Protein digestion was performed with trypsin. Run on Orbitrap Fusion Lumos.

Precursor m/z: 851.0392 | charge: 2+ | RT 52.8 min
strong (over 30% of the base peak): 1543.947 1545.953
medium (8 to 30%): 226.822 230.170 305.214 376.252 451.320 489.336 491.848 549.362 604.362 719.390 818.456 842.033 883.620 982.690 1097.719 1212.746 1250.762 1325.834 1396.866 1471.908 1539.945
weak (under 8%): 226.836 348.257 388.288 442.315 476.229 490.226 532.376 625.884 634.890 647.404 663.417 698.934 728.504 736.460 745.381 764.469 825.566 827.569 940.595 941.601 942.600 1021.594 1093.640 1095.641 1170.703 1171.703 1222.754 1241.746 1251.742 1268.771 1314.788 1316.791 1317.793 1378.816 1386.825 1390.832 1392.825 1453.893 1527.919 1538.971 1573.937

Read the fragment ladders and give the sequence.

The precursor has m/z 851.0392 and charge 2+, which gives a neutral mass of 1700.064 Da.

y ladder (C-terminus first), start = water + proton (19.018):
y1 451.320: +432.302 = K(+304.21)
y2 883.620: +432.300 = K(+304.21)
y3 982.690: +99.070 = V
y4 1097.719: +115.029 = D
y5 1212.746: +115.027 = D
y6 1325.834: +113.088 = L/I
From: last y ion; to: whole peptide (MH+); difference: 375.24 = A with the terminal +304.21

Stepping through the b ions from the N-terminus, beginning from a proton (1.007):
b1 376.252: +375.245 = A with the terminal +304.21
b2 489.336: +113.084 = L/I
b3 604.362: +115.026 = D
b4 719.390: +115.028 = D
b5 818.456: +99.066 = V
b6 1250.762: +432.306 = K(+304.21)
End of the b ladder to MH+ - H2O: 432.30 = K(+304.21)

Peptide: [TMTpro]-ALDDVK[TMTpro]K[TMTpro] | calculated mass: 1700.065 Da. The steps do not tell L from I, so the letters chosen there are not shown by the ladders.

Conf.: 99%
Peak identities:
451.320 → y1+
883.620 → y2+
982.690 → y3+
1097.719 → y4+
549.362 → y4++
1212.746 → y5+
1325.834 → y6+
663.417 → y6++
376.252 → b1+
489.336 → b2+
604.362 → b3+
719.390 → b4+
818.456 → b5+
1250.762 → b6+
625.884 → b6++
348.257 → a1+
842.033 → parent-H2O++
647.404 → internal-DVK[TMTpro]
305.214 → intact tag